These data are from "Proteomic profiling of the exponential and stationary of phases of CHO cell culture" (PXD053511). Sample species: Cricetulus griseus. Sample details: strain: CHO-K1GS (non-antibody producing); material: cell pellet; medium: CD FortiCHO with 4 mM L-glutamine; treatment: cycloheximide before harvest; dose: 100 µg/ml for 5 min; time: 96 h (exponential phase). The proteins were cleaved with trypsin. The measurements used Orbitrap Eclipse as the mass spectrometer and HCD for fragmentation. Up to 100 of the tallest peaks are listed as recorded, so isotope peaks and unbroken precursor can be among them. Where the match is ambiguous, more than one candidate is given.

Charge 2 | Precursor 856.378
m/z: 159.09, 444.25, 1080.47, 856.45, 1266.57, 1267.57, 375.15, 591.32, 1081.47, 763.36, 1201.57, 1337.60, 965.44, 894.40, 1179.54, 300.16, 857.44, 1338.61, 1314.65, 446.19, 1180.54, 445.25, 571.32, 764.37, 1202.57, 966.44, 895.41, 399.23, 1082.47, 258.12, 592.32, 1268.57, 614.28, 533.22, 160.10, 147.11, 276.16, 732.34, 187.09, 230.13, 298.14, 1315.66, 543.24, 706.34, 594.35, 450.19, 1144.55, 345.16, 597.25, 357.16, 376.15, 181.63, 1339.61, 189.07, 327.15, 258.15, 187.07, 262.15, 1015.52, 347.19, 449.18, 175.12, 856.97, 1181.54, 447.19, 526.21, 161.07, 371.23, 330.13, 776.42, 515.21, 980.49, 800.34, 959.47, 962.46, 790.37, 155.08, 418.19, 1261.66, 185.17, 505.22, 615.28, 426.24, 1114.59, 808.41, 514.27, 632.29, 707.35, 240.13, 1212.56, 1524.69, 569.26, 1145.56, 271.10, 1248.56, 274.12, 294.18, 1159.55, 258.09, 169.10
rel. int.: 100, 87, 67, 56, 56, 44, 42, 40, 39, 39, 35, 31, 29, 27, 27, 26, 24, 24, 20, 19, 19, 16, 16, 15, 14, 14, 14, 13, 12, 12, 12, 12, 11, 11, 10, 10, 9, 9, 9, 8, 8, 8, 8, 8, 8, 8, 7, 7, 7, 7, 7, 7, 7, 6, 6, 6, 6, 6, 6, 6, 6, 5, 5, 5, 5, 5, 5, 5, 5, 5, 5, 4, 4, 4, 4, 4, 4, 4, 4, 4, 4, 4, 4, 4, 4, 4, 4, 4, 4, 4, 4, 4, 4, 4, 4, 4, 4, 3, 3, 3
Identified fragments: 147.11 y1, 276.16 y2, 347.19 y3, 444.25 y4, 591.32 y5, 706.34 y6, 763.36 y7, 894.40 y8, 965.44 y9, 1080.47 y10, 1179.54 y11, 1266.57 y12, 1337.60 y13, 189.07 b2, 375.15 b3, 446.19 b4, 533.22 b5, 632.29 b6, 258.15 y2-H2O, 426.24 y4-H2O, 1248.56 y12-H2O, 515.21 b5-H2O, 614.28 b6-H2O, 800.34 b8-H2O, 161.07 a2, 418.19 a4, 505.22 a5, 169.10 PA internal, 230.13 WA-CO internal, 258.12 WA internal, 298.14 PAE internal, 327.15 WAS-H2O internal, 345.16 WAS internal, 159.09 immonium W, 160.10 immonium W M+1, 376.15 b3 M+1, 445.25 y4 M+1, 447.19 b4 M+1, 592.32 y5 M+1, 615.28 b6-H2O M+1, 707.35 y6 M+1, 764.37 y7 M+1, 895.41 y8 M+1, 966.44 y9 M+1, 1081.47 y10 M+1, 1082.47 y10 M+2, 1180.54 y11 M+1, 1181.54 y11 M+2, 1267.57 y12 M+1, 1268.57 y12 M+2, 1338.61 y13 M+1, 1339.61 y13 M+2
Ranking:
#1 GMWASVDAMGDFPAEK (0.99)
Elemental formula: C75H110N18O24S2
Monoisotopic mass: 1710.7382 Da
Explained intensity: 70%
Bonds covered: 14 of 15
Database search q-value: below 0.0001
Species: Cricetulus griseus
Order not fixed by the main ion series: G1-M2
Further peaks fit a co-eluting peptide: GEIVIGGQNISMGYFK (2+, m/z 856.94): 187.07 b2, 294.18 y2, 300.16 b3, 399.23 b4, 514.27 y4, 732.34 y6, 959.47 y8, 1144.55 y10, 1201.57 y11, 1314.65 y12